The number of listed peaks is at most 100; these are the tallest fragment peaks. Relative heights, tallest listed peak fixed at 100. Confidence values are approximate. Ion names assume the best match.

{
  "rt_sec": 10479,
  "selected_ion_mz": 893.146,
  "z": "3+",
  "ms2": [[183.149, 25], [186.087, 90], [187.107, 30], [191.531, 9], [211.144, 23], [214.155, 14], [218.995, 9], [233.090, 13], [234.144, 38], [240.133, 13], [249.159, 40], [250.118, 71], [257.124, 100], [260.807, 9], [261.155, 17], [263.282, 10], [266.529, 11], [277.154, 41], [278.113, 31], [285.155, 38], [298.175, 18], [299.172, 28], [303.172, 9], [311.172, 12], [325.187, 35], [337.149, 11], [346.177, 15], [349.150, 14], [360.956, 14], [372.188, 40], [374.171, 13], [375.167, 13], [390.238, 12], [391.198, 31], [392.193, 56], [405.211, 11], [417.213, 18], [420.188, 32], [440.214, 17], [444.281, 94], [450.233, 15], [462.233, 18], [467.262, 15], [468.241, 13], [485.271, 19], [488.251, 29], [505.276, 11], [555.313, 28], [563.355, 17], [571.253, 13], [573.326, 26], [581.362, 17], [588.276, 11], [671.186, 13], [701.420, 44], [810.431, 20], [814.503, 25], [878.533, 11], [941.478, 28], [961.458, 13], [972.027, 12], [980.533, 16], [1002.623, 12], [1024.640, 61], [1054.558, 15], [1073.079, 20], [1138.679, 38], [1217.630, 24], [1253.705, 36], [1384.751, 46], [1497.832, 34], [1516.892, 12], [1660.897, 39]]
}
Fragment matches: y2 +SK at 234.144, y4 +PL at 444.281, y5 +E at 573.326, y6 +K at 701.420, y7 +L at 814.503, y9 +PL at 1024.640, y10 +N at 1138.679, y11 +D at 1253.705, y12 +M at 1384.751, y13 +L at 1497.832, y14 +Y at 1660.897, y19²⁺ at 1073.079, b3 +AAN at 257.124, b4 +Y at 420.188, y5-H2O at 555.313, a4 at 392.193, internal-VGQ at 285.155, internal-PLS at 298.175, internal-GQI at 299.172, internal-NPL at 325.187, internal-ANY at 349.150, internal-SVGQ at 372.188, internal-IYL at 390.238, internal-NYL at 391.198, internal-QIY at 405.211, internal-DNPL at 440.214, internal-ANYL at 462.233, internal-PLLKE at 581.362
ID: AANYLSVGQIYLMDNPLLKEPLSK
Conf.: near certain, 99%
Modified residues: none
Elemental formula: C122H197N29O36S
Monoisotopic mass: 2676.4197 Da
Matched intensity: 53%
From protein: Probable phosphoketolase (CT1524, Q8KCA0)
Location: 22-45
Protein's organism: Chlorobaculum tepidum

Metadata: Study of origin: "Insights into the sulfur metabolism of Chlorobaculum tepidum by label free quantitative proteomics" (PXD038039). Sample species: Chlorobaculum tepidum TLS. Label-free proteomics of the green sulfur bacterium Chlorobaculum tepidum at different metabolic states: sulfur production (10 h), start (20 h) and end (40 h) of sulfur consumption after incubation. Whole cell lysates and purified extracellular sulfur globules were analysed. Recorded for this sample: material: whole cell lysate; time: 20 hours post incubation. Enzymatic digestion was performed using trypsin. Peptides were fragmented with HCD.